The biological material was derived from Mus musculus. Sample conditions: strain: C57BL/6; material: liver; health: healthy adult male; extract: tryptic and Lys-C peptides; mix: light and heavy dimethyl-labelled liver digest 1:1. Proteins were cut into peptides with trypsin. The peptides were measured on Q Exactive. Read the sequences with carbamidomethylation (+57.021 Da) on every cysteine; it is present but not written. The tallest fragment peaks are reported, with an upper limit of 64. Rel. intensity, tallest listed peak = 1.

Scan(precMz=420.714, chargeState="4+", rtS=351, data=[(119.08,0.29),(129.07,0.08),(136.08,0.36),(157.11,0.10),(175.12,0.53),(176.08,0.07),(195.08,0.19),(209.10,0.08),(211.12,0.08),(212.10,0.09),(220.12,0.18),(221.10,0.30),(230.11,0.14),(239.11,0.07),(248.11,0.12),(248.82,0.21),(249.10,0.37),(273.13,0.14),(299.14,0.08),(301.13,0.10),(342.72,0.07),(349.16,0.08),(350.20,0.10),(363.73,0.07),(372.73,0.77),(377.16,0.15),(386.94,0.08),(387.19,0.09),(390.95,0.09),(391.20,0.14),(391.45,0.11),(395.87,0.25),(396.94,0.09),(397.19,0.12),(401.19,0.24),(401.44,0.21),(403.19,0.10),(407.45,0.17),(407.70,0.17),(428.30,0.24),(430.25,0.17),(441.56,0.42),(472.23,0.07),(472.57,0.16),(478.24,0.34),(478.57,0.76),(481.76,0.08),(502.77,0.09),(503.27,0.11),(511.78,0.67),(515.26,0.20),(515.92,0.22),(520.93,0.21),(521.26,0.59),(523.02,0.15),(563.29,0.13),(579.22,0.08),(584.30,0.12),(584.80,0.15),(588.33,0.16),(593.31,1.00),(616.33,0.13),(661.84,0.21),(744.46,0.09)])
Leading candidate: TQQHYYDK(+28.03)CPK(+28.03)R
Estimated confidence: good, 90%
Mods: dimethylation on K8 and dimethylation on K11; Chemical formula: C74H114N22O21S; Protein match: Glycogen phosphorylase, liver form (Pygl, Q9ET01); Location: 71-82; Organism: Mus musculus; Observed mass: 1678.827 Da; Order not fixed by the main ion series: T1-Q2, P10-K11
Fragment assignments: y1 +R 175.12, y3 +PK(+28.03) 428.30, y4 +C 588.33, y5 +K(+28.03) 744.46, y5(2+) 372.73, y5(3+) 248.82, y6(2+) +D 430.25, y7(2+) +Y 511.78, y8(2+) +Y 593.31, y8(3+) 395.87, y9(2+) +H 661.84, y9(3+) 441.56, b2 +TQ 230.11, y1-18 157.11, y7-18(2+) 502.77, y8-18(2+) 584.30, y8-17(2+) 584.80, b2-18 212.10, b4-18(2+) 239.11, HY-28 internal 273.13, HY internal 301.13, immonium Y 136.08, y7-18(2+) isotope 503.27